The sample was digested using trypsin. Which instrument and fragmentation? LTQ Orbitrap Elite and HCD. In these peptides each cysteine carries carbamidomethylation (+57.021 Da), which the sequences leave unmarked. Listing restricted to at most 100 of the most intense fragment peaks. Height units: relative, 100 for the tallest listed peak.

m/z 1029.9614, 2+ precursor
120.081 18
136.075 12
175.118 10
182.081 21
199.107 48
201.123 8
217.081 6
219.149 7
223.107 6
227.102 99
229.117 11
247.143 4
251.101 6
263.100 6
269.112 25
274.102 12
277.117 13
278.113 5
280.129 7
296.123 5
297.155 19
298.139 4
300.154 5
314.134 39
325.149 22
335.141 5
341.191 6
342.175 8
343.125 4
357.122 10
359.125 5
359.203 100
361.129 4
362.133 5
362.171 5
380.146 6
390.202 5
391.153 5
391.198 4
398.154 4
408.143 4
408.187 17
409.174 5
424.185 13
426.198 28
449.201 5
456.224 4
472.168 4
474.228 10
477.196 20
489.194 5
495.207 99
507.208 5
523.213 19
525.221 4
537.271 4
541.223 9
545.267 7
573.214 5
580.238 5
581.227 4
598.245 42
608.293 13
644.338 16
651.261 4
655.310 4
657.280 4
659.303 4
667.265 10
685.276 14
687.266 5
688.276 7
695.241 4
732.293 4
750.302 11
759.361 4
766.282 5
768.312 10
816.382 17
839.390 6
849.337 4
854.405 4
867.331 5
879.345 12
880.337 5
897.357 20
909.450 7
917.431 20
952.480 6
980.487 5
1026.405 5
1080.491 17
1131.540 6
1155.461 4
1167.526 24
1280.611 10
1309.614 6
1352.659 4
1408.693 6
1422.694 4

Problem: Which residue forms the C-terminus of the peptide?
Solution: Tyrosine, written Y.

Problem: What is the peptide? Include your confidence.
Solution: (pyro)-QNVTDGSTEFEFIIPESY 0.99

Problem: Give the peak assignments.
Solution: [(120.08, "immonium F"), (136.08, "immonium Y"), (182.08, "y1"), (251.10, "y2-H2O"), (269.11, "y2"), (274.10, "TDG internal"), (296.12, "PES-H2O internal"), (297.16, "a3"), (314.13, "PES internal"), (325.15, "b3"), (380.15, "y3-H2O"), (390.20, "EFI internal"), (398.15, "y3"), (408.19, "b4-H2O"), (409.17, "b4-NH3"), (424.19, "FEF internal"), (426.20, "b4"), (477.20, "y4-H2O"), (495.21, "y4"), (507.21, "TEFE internal"), (523.21, "b5-H2O"), (537.27, "FEFI internal"), (541.22, "b5"), (580.24, "b6-H2O"), (598.25, "b6"), (608.29, "y5"), (657.28, "a7"), (667.27, "b7-H2O"), (685.28, "b7"), (768.31, "b8-H2O"), (897.36, "b9-H2O")]